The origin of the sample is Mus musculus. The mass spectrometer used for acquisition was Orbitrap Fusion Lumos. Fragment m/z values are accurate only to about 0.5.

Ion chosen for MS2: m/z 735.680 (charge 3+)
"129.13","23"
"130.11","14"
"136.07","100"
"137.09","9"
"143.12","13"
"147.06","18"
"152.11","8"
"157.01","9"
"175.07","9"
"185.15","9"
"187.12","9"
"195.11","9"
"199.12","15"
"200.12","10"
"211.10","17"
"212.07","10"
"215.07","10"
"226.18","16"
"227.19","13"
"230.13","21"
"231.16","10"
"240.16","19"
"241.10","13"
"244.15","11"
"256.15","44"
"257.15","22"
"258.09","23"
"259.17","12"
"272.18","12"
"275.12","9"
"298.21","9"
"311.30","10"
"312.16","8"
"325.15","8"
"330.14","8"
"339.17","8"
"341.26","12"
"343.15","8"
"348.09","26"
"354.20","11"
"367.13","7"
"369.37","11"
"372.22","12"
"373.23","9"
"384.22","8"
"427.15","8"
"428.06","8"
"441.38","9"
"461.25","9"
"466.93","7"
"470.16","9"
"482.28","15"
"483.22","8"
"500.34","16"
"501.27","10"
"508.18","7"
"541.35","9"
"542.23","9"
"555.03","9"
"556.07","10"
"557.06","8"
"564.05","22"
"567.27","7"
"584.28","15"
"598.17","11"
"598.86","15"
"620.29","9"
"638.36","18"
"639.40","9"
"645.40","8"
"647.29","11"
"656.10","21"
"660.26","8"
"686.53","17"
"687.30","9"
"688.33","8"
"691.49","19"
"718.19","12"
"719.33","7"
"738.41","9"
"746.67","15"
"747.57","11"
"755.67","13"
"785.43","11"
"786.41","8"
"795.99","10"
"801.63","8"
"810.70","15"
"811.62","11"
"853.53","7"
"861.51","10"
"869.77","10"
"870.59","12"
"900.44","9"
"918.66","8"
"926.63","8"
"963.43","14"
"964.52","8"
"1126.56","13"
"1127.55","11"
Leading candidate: AALLTQQADS(ph)PEDREPQQK (confidence 99%)
Mods: phosphorylation on S10 | Molecular formula: C88H146N27O37P | Calculated monoisotopic mass: 2204.0111 Da | Matched intensity: 17% | From protein: Zinc phosphodiesterase ELAC protein 2 (Elac2, Q80Y81) | Location: 788-806 | Protein's organism: Mus musculus
Marked peaks: 256.15 [b3] | 564.05 [y9²⁺] | 147.06 [y1] | 500.34 [y4] | 482.28 [y4-H2O] | 143.12 [b2] | 1126.56 [y9] | 785.43 [y6] | 369.37 [b4] | 647.29 [y10²⁺] | 1127.55 [y9 13C] | 900.44 [y7] | 275.12 [y2] | 926.63 [y16-H3PO4²⁺]